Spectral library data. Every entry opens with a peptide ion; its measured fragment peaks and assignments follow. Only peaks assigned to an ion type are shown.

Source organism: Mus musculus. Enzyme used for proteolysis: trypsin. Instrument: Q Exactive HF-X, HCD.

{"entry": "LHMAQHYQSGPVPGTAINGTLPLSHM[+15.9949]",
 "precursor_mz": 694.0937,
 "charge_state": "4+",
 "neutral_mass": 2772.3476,
 "mass": [197.129, 201.124, 228.135, 238.119, 251.151, 256.129, 300.644, 303.112, 327.168, 390.144, 435.235, 440.254, 536.284, 568.256, 577.264, 600.281, 675.325, 713.366, 752.370, 793.879, 829.399, 838.405, 871.434, 921.486, 985.476, 1009.469, 1096.504, 1153.523, 1349.643],
 "abundance": [5, 14, 15, 49, 31, 20, 12, 17, 23, 20, 8, 7, 26, 11, 24, 100, 94, 19, 13, 17, 15, 18, 24, 15, 30, 12, 6, 11, 54],
 "annotation": ["PV internal", "LS internal", "IN internal", "PGT-H2O internal", "b2", "PGT internal", "y5++", "y2", "PGTA internal", "y3", "PLSH internal", "PGTAI internal", "y5-CH4SO", "b10-H2O++", "b10++", "y5", "b12++", "y6", "b14++", "b15-H2O++", "b16-H2O++", "b16++", "y8", "y9-CH4SO", "y9", "b8", "b9", "b10", "b12"]}
Match probability: 99%